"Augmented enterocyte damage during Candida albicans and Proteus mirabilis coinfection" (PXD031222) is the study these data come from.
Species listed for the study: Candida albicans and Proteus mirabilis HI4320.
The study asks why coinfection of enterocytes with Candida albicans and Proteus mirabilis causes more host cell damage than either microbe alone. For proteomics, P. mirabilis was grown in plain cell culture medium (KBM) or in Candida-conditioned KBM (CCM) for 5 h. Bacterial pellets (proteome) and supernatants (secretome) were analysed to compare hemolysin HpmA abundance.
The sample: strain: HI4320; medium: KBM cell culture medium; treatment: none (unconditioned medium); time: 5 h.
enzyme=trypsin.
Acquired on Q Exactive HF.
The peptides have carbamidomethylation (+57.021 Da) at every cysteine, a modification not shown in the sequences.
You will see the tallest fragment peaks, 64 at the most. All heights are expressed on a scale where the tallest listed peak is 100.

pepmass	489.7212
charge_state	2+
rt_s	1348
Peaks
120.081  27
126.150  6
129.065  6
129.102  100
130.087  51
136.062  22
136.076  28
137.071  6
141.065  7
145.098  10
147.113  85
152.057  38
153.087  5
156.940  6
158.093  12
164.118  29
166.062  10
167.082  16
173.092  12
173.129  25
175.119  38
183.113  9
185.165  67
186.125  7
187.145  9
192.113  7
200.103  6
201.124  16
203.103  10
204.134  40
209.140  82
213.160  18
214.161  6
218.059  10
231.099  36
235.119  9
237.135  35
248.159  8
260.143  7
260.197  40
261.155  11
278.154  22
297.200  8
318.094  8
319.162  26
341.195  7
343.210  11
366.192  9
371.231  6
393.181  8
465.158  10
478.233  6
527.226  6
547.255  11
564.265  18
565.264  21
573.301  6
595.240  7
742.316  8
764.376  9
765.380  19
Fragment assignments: {"147.113": "y1", "278.154": "y2", "393.181": "y3", "595.240": "y5", "742.316": "y6", "237.135": "b2", "129.102": "y1-H2O", "130.087": "y1-NH3", "260.143": "y2-H2O", "366.192": "b3-H2O", "209.140": "a2", "318.094": "internal SDD", "120.081": "Imm-F"}
Sequences that fit:
  HVFSDDMK	98%
Chemical formula: C42H63N11O14S
Calculated monoisotopic mass: 977.4277 Da
Precursor mass error: +0.2 ppm
Share of listed intensity explained: 37%
Cleavages seen: 5 of 7
Protein: D-2-hydroxyglutarate dehydrogenase (PMI1419, B4EX54)
Precursor neutral mass: 977.428 Da